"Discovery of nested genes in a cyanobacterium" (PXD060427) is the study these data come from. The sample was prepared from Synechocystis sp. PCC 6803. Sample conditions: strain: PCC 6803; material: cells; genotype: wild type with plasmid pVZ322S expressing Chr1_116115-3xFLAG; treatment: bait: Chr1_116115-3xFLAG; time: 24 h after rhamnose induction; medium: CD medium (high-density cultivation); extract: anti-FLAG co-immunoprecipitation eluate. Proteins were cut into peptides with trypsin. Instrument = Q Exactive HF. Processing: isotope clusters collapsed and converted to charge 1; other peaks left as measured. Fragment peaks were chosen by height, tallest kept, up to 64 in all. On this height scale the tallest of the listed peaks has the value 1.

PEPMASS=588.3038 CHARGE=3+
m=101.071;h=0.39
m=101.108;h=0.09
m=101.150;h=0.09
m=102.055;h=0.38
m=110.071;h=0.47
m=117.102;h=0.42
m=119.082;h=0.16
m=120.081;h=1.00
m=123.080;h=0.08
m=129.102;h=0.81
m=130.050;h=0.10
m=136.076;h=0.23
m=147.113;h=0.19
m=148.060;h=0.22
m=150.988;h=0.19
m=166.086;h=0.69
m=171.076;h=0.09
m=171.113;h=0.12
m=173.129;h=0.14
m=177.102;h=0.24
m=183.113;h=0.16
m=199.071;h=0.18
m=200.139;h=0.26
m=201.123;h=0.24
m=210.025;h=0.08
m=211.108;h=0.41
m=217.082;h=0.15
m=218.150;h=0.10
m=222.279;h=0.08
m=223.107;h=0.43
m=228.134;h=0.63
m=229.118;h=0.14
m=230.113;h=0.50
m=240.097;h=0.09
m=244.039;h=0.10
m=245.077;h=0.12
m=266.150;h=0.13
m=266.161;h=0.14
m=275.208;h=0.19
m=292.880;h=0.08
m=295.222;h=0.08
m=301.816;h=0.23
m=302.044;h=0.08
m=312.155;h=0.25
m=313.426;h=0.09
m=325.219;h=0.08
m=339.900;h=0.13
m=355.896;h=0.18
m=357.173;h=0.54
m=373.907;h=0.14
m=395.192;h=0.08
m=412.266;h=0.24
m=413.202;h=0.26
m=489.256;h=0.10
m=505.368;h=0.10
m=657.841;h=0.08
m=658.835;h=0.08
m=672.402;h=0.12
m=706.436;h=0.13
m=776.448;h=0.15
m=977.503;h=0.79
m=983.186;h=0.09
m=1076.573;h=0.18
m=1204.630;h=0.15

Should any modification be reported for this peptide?
No, nothing to report.

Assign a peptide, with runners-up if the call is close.
ESITQQVSDTYVHKK (confidence 99%)

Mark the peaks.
{"101.071": "Q immonium", "101.108": "K immonium", "102.055": "a1", "110.071": "H immonium", "129.102": "y1-H2O", "136.076": "Y immonium", "147.113": "y1", "199.071": "b2-H2O", "217.082": "b2", "275.208": "y2", "312.155": "b3-H2O", "412.266": "y3", "413.202": "b4-H2O", "489.256": "y8^2", "657.841": "y11-H2O^2", "977.503": "y8", "1076.573": "y9", "1204.630": "y10"}

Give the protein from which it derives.
Elongation factor G 1 (fusA, P28371), residues 482 to 496.

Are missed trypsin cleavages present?
1, located after K14.

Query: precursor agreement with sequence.
By calculation the m/z is 588.3039, which means an error of -0.1 ppm.

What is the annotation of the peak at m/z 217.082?
The ion b2 gives the peak at m/z 217.082; it corresponds to the first 2 residues (ES), charge 1+.